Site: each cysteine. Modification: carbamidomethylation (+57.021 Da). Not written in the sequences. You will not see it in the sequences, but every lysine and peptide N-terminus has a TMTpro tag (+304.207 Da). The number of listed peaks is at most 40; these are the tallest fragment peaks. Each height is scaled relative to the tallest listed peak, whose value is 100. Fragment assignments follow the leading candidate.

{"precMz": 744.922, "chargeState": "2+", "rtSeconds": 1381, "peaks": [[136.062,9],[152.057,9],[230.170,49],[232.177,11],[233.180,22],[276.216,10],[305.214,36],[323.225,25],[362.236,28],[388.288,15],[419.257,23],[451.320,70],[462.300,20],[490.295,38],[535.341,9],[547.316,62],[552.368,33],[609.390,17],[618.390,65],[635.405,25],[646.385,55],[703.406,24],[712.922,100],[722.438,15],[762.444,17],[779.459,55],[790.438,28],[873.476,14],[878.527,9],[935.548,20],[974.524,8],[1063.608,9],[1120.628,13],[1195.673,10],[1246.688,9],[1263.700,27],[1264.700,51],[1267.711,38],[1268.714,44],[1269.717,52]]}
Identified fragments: [(305.214, "whole tag"), (362.236, "b1"), (419.257, "b2"), (451.320, "y1"), (462.300, "a3"), (490.295, "b3"), (535.341, "y2-NH3"), (547.316, "b4"), (552.368, "y2"), (618.390, "a5"), (635.405, "y3-CH4SO"), (646.385, "b5"), (703.406, "b6"), (712.922, "precursor-CH4SO^2"), (722.438, "y4-CH4SO"), (762.444, "a7"), (779.459, "y5-CH4SO"), (790.438, "b7"), (873.476, "b8-CH4SO"), (878.527, "y6-CH4SO"), (935.548, "y7-CH4SO"), (974.524, "b9-CH4SO"), (1063.608, "y9-CH4SO")]
Peptide: GGAGVGSM[+15.9949]TK (high, 99%)
Molecular formula: C50[13C]14H111N13[15N]4O20S; Calculated monoisotopic mass: 1487.8263 Da; Share of listed intensity explained: 65%; Cleavages seen: 9 of 9; Protein: Small ribosomal subunit protein eS19 (Rps19, Q9CZX8); Observed mass: 1487.829 Da; Order taken from the database: none

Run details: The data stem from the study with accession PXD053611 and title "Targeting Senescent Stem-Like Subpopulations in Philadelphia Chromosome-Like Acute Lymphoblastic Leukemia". The analysed material came from Mus musculus. Recorded for this sample: run type: fraction series; material: leukemia cells from xenograft; health: CRLF2-rearranged Ph-like B-cell acute lymphoblastic leukemia; treatment: ruxolitinib in vivo; extract: TiO2 phosphopeptide enrichment; mixed channels: ruxolitinib 0, 3, 7, 28, 56 days in two xenograft models; fraction: 16. Digestion of the proteins employed trypsin. Measured on Q Exactive HF (HCD).